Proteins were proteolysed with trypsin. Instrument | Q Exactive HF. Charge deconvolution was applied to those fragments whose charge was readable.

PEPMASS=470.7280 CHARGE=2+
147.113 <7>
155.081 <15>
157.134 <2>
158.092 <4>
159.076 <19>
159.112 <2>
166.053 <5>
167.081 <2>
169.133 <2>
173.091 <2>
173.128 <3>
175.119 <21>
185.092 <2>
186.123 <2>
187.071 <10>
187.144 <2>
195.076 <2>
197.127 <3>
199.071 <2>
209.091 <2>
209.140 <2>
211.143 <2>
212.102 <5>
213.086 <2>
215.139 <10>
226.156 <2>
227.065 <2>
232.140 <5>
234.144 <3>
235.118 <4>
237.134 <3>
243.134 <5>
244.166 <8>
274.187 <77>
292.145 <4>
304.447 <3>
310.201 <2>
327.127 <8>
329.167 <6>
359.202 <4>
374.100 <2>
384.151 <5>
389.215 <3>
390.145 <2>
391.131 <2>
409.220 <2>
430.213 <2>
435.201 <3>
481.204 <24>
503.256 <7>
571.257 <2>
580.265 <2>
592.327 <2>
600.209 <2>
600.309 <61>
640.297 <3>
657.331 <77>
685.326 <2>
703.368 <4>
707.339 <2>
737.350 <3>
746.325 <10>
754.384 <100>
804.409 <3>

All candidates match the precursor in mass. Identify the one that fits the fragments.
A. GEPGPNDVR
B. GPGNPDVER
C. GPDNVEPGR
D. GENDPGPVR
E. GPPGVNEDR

A, GEPGPNDVR.

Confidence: 0.99
Annotated peaks: 175.119 -> y1; 274.187 -> y2; 389.215 -> y3; 503.256 -> y4; 600.309 -> y5; 657.331 -> y6; 329.167 -> y6(2+); 754.384 -> y7; 187.071 -> b2; 158.092 -> y1-NH3; 292.145 -> y5-NH3(2+); 737.350 -> y7-NH3; 159.076 -> a2; 155.081 -> internal PG; 212.102 -> internal PN; 327.127 -> internal PND; 384.151 -> internal GPND; 481.204 -> internal PGPND